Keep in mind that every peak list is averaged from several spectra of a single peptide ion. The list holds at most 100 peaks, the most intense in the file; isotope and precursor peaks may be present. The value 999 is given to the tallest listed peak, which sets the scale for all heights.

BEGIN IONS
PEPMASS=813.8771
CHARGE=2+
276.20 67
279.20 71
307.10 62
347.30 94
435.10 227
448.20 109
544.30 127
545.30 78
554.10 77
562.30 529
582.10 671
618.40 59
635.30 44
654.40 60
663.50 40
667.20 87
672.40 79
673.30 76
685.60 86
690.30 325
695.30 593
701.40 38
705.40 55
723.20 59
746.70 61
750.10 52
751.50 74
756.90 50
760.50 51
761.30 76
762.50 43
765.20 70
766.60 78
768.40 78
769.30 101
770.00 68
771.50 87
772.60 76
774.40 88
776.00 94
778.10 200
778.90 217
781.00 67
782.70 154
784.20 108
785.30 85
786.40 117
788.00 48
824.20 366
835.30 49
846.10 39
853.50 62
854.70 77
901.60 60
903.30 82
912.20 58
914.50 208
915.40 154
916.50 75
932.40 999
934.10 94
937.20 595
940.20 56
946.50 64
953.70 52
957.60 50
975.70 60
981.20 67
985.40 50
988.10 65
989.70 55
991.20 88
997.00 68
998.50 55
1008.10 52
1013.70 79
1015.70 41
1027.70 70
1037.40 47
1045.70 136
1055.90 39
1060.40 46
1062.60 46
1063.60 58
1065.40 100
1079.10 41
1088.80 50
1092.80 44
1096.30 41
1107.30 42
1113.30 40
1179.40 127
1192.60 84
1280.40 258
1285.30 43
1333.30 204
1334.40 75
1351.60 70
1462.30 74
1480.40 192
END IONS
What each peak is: 276.20 y2 +EK | 347.30 y3 +A | 448.20 y4 +T | 562.30 y5 +N | 690.30 y6 +Q | 932.40 y8 +EL | 1045.70 y9 +I | 1192.60 y10 +F | 307.10 b2 +C[Pyro-carbamidomethyl]Y | 435.10 b3 +Q | 582.10 b4 +F | 695.30 b5 +I | 824.20 b6 +E | 937.20 b7 +L | 1065.40 b8 +Q | 1179.40 b9 +N | 1280.40 b10 +T | 1351.60 b11 +A | 1480.40 b12 +E | 544.30 y5-H2O | 672.40 y6-H2O | 786.40 y7-NH3 | 914.50 y8-H2O | 554.10 a4 | 667.20 a5 | 915.40 y8-H2O 13C
Leading candidate: C[Pyro-carbamidomethyl]YQFIELQNTAEK (very strong)
Modified residues: cyclised carbamidomethylation on C1; Calculated monoisotopic mass: 1625.7396 Da; Protein match: Putative aryl-alcohol dehydrogenase C977.14c (SPAC977.14c, Q9P7U2); Location: 190-202; Species: Schizosaccharomyces pombe

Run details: The analysed material came from Schizosaccharomyces pombe. The method of fragmentation was CID. Fragment tolerance: 0.5 m/z.